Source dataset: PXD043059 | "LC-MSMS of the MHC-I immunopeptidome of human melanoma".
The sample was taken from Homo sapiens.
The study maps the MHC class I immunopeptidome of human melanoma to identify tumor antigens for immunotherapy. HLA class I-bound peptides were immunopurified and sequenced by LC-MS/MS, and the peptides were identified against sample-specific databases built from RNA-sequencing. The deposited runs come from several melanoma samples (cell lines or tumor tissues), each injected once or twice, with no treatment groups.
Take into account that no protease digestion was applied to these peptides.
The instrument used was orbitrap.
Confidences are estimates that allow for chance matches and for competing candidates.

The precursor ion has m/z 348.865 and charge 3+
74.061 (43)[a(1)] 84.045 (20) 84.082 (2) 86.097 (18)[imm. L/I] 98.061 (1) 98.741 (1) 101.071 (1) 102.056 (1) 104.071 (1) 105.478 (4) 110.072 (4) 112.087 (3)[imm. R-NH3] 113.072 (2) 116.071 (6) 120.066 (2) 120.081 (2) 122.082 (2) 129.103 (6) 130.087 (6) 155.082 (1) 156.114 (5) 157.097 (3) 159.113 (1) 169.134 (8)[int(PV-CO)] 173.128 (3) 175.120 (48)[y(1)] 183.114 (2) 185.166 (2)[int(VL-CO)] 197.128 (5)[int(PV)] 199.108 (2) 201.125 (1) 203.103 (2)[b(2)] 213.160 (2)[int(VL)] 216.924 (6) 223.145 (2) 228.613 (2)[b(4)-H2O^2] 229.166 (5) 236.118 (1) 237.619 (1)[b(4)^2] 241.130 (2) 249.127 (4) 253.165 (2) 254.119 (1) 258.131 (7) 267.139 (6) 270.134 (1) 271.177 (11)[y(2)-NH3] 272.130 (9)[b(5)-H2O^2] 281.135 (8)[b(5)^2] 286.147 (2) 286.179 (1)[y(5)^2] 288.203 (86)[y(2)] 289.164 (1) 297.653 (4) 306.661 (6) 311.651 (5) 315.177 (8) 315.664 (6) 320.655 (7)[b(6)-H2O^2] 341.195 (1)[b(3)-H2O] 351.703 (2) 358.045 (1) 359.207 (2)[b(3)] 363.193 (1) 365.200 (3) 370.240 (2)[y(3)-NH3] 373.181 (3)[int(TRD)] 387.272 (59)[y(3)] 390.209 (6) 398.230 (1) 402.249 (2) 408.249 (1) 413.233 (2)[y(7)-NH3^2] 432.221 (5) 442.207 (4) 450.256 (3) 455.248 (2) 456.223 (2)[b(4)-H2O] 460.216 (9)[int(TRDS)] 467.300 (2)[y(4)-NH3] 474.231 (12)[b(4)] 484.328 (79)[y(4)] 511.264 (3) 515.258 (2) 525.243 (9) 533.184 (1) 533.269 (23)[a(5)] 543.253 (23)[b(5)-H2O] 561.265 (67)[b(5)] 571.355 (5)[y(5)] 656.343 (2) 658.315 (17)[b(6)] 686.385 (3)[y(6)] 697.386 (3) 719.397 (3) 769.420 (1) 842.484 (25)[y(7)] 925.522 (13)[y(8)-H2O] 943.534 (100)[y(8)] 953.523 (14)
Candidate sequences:
1. TTRDSPVLR [0.99]
Modifications: none | Bond coverage: 8 of 8 | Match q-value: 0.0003 | From protein: Microtubule cross-linking factor 2 (MTCL2, O94964) | Protein positions: 1478-1486 | Taxon: Homo sapiens | Residues the ladder does not order: none